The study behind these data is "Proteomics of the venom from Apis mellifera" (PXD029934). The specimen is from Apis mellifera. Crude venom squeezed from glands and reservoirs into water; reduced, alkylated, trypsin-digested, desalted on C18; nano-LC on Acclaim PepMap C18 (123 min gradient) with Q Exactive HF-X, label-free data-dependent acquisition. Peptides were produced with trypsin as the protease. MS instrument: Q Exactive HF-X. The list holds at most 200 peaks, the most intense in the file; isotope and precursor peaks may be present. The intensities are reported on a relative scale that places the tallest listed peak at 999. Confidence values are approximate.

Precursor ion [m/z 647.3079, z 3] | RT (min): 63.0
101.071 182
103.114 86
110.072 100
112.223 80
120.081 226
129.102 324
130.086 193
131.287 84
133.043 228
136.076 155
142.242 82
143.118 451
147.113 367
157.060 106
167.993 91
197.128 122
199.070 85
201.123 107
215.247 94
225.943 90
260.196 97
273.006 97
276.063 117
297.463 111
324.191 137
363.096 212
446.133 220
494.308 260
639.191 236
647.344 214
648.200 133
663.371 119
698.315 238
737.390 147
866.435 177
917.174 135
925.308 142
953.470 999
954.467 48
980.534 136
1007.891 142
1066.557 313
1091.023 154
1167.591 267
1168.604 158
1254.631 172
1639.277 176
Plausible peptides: {"(pyro)-QLVSDC(cam)STISEENPHLK": "99%"}
Mods: cyclisation to pyroglutamate on the N-terminus and carbamidomethylation on C6
Elemental formula: C81H130N22O31S
Calculated monoisotopic mass: 1938.8993 Da
Bond coverage: 10 of 16
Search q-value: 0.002
From protein: Odorant binding protein 14 precursor (Obp14, A0A8U0WQC3)
Residues: 99-115
Organism: Apis mellifera
Precursor neutral mass: 1938.902 Da
Stretches of unproven order: Q1-V3, S4-C6, E12-N13, P14-H15
Peaks accounted for:
imm Q	101.071
imm H	110.072
y1-H2O	129.102
y1-NH3	130.086
imm C(cam)	133.043
y1	147.113
a2	197.128
internal-IS	201.123
y2	260.196
internal-DC(cam)	276.063
b3	324.191
internal-SDC(cam)	363.096
y4	494.308
y6	737.390
y7	866.435
y8	953.470
y8 13C	954.467
y9	1066.557
y10	1167.591
y10 13C	1168.604
y11	1254.631